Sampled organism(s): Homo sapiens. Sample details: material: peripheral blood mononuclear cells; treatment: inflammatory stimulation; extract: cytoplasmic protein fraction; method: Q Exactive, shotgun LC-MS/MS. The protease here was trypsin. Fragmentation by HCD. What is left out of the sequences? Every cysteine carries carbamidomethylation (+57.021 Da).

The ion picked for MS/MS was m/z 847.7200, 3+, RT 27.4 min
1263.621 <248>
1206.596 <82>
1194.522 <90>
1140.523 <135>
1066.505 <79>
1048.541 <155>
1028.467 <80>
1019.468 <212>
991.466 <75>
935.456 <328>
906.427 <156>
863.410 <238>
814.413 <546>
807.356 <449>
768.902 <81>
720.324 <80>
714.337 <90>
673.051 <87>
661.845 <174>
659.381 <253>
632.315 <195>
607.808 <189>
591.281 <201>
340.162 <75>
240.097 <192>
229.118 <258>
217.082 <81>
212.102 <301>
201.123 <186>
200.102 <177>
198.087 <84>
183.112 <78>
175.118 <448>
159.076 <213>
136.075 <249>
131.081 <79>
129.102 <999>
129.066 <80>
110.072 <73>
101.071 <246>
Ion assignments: 175.118: y1 +R, 591.281: y6, 720.324: y7 +E, 807.356: y8 +S, 935.456: y9 +K, 1048.541: y10 +I, 1206.596: y12 +SA, 1263.621: y13 +G, 632.315: y13^2+, 906.427: y18^2+, 1028.467: y20^2+ +EN(+0.98), 159.076: b2 +AS, 212.102: b3-18, 340.162: b4-18, 131.081: a2, 200.102: int(AQ), 217.082: int(SE), 101.071: imm. Q
Suggested sequence: ASAQQEN(+0.98)SSTCIGSAIKSESGNSAR, very likely, 90% or ASAQQ(+0.98)ENSSTCIGSAIKSESGNSAR, long shot, 5%
Modified residues: deamidation on N7 | Formula: C98H165N33O44S | Theoretical neutral mass: 2540.1409 Da | Mass error: -1.1 ppm | Share of listed intensity explained: 45% | Cleavages seen: 11 of 24 | Neutral mass: 2540.138 Da